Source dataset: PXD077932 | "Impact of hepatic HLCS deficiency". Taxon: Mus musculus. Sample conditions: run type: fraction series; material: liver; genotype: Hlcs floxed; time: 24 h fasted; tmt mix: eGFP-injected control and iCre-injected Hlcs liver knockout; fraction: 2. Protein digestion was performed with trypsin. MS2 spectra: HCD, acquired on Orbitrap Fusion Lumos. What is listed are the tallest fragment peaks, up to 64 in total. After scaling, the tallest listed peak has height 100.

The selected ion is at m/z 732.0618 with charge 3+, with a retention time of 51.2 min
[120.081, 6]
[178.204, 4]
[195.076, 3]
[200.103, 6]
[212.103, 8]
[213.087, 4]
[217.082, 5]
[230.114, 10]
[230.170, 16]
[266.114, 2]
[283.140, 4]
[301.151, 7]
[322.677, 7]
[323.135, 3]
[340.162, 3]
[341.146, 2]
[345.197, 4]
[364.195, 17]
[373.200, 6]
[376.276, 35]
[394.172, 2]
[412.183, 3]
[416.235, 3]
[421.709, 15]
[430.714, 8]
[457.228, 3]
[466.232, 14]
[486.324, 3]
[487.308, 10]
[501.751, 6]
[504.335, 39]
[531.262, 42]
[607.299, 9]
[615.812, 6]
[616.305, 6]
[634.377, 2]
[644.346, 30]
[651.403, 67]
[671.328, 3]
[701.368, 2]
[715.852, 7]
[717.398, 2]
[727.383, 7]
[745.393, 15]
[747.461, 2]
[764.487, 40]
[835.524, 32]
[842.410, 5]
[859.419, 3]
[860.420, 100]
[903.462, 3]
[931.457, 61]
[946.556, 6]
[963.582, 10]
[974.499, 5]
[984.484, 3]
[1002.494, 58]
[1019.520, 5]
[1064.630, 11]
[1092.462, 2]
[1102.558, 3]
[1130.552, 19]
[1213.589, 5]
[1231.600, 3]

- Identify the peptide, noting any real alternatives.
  {"[TMT6plex]-DADLTDAAQTQALFQK[TMT6plex]": 0.99}

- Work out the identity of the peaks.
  {"860.42": "b6", "651.40": "y3", "931.46": "b7", "1002.49": "b8", "531.26": "b3", "764.49": "y4", "504.34": "y2", "376.28": "y1", "835.52": "y5", "644.35": "b4", "1130.55": "b9", "230.17": "tag ion", "745.39": "b5", "1064.63": "y7", "230.11": "internal QT", "963.58": "y6", "487.31": "y2-NH3", "212.10": "internal QT-H2O", "301.15": "internal AQT", "727.38": "b5-H2O", "946.56": "y6-NH3", "200.10": "internal AQ", "120.08": "F immonium", "217.08": "internal TD", "974.50": "a8", "842.41": "b6-H2O", "1213.59": "b10-H2O", "345.20": "b1", "283.14": "internal AQT-H2O", "486.32": "y2-H2O", "903.46": "a7", "416.24": "b2", "1102.56": "a9", "1231.60": "b10", "984.48": "b8-H2O", "747.46": "y4-NH3", "634.38": "y3-NH3", "717.40": "a5"}

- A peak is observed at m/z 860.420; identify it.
  The peak at m/z 860.420 belongs to b6, i.e. the first 6 residues (DADLTD), charge 1+.

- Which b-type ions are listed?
  b1, b2, b3, b4, b5, b6, b7, b8, b9 and b10.

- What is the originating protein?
  GDP-L-fucose synthase (Gfus, P23591), residues 45 to 60.